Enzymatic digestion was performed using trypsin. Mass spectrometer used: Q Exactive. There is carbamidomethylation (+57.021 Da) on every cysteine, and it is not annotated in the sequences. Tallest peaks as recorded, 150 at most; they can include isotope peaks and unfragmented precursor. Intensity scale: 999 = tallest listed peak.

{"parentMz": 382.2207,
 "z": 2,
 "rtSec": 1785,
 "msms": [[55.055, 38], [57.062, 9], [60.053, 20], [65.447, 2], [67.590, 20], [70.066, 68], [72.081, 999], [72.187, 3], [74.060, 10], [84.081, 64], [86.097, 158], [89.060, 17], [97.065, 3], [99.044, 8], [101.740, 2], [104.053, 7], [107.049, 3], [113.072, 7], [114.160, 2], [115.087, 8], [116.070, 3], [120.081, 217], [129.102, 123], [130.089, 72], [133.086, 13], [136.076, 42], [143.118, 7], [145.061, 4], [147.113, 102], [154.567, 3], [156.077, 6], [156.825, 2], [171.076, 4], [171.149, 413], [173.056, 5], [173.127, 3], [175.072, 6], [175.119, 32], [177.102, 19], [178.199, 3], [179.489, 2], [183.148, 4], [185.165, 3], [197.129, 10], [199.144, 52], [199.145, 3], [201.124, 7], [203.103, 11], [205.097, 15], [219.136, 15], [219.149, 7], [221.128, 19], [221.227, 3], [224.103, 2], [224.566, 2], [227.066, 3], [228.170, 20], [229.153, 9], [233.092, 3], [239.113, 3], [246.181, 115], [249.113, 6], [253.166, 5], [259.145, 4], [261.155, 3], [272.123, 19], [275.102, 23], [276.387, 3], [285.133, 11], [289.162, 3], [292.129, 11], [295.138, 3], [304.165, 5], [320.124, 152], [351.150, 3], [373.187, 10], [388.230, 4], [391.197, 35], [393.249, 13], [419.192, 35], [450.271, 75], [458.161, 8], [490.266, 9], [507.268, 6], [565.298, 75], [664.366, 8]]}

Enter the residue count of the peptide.
7 residues in total.

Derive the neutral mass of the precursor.
762.427 Da [(m/z − 1.00728) × 2].

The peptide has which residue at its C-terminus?
Residue: lysine (K).

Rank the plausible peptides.
1) VVDGFVK [99%]

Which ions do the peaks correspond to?
72.081 is imm V, 171.149 is a2, 120.081 is imm F, 320.124 is internal DGF, 129.102 is y1-H2O, 246.181 is y2, 147.113 is y1, 450.271 is y4, 565.298 is y5, 84.081 is imm K-NH3, 199.144 is b2, 419.192 is internal VDGF, 228.170 is y2-H2O, 272.123 is internal VDG, 177.102 is internal GF-CO, 205.097 is internal GF, 393.249 is y3, 229.153 is y2-NH3, 664.366 is y6, 173.056 is internal DG, 304.165 is internal GFV, 145.061 is internal DG-CO

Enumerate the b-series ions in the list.
b2.

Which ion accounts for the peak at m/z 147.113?
m/z 147.113 is assigned as y1, that is, the last residue (K), charge 1+.